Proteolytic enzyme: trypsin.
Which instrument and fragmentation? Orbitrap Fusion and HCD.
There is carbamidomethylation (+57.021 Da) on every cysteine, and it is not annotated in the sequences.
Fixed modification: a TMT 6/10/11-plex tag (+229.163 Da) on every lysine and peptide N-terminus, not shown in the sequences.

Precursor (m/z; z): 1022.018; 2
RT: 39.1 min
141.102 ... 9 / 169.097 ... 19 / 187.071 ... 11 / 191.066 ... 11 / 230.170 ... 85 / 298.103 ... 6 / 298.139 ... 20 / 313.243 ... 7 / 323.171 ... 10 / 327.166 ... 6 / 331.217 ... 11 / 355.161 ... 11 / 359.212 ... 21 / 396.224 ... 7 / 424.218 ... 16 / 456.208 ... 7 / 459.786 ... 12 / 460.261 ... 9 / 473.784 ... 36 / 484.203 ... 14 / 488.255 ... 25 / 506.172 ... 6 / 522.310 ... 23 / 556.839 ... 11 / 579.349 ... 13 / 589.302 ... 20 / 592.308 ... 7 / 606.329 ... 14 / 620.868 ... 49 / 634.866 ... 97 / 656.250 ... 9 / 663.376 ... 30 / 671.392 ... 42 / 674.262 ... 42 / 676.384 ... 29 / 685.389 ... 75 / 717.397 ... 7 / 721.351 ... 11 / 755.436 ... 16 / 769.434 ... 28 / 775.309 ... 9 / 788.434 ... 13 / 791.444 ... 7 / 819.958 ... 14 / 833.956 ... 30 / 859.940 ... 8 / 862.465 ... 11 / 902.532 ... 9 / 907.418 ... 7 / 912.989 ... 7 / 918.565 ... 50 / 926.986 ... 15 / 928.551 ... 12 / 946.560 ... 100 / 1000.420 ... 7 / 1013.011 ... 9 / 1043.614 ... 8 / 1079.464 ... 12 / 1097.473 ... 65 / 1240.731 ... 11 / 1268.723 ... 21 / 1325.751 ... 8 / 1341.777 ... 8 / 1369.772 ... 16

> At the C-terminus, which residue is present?
Residue: aspartate (D).

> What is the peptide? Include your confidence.
  EETKPPQTPAEGEGD, almost certain

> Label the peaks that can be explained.
191.066 y(2) | 506.172 y(5) | 674.262 y(7) | 775.309 y(8) | 1000.420 y(10) | 1097.473 y(11) | 359.212 b(1) | 488.255 b(2) | 589.302 b(3) | 946.560 b(4) | 1043.614 b(5) | 1268.723 b(7) | 634.866 b(7) 2+ | 1369.772 b(8) | 685.389 b(8) 2+ | 769.434 b(10) 2+ | 833.956 b(11) 2+ | 862.465 b(12) 2+ | 926.986 b(13) 2+ | 656.250 y(7)-H2O | 1079.464 y(11)-H2O | 928.551 b(4)-H2O | 676.384 b(8)-H2O 2+ | 331.217 a(1) | 460.261 a(2) | 918.565 a(4) | 1240.731 a(7) | 1341.777 a(8) | 1013.011 precursor-H2O 2+ | 141.102 PA-CO internal | 169.097 PA internal | 187.071 EG internal | 298.139 PAE internal | 323.171 PPQ internal | 327.166 PQT internal | 355.161 PAEG internal | 424.218 PPQT internal | 484.203 PAEGE internal | 592.308 PPQTPA internal | 230.170 tag ion

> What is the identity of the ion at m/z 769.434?
mz=769.434; ion=b(10) 2+; description=the first 10 residues (EETKPPQTPA), charge 2+

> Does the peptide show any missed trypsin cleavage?
Zero.